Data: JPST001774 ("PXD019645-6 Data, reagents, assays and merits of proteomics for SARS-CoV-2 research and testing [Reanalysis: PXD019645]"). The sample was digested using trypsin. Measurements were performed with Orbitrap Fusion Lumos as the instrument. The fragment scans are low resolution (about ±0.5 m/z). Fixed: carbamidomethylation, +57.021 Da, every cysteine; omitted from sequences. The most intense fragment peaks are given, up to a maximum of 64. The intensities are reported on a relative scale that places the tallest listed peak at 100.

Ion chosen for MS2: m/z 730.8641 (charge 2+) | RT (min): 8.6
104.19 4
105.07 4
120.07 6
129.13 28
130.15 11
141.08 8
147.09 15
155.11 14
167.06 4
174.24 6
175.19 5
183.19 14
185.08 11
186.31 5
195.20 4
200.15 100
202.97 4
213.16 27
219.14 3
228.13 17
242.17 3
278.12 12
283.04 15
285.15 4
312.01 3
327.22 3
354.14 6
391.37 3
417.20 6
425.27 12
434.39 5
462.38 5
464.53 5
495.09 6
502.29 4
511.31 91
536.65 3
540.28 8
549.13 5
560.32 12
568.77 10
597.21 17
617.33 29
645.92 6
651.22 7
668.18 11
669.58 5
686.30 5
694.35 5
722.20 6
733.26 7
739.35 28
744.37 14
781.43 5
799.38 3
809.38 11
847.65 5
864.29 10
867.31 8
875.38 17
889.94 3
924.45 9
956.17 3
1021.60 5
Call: NLPDPGKAQDFMK
Confidence: firm
PTMs: none
Calculated mass: 1459.7129 Da
Bond coverage: 11 of 12
Residues whose order the peaks leave open: N1-L2
Fragment annotation:
| m/z | ion |
|---|---|
| 120.07 | immonium F |
| 129.13 | y1-H2O |
| 147.09 | y1 |
| 200.15 | a2 |
| 228.13 | b2 |
| 278.12 | y2 |
| 425.27 | y3 |
| 434.39 | y7++ |
| 511.31 | y9++ |
| 540.28 | y4 |
| 568.77 | y10++ |
| 617.33 | y11++ |
| 651.22 | y5-NH3 |
| 668.18 | y5 |
| 694.35 | a7 |
| 739.35 | y6 |
| 924.45 | y8 |
| 1021.60 | y9 |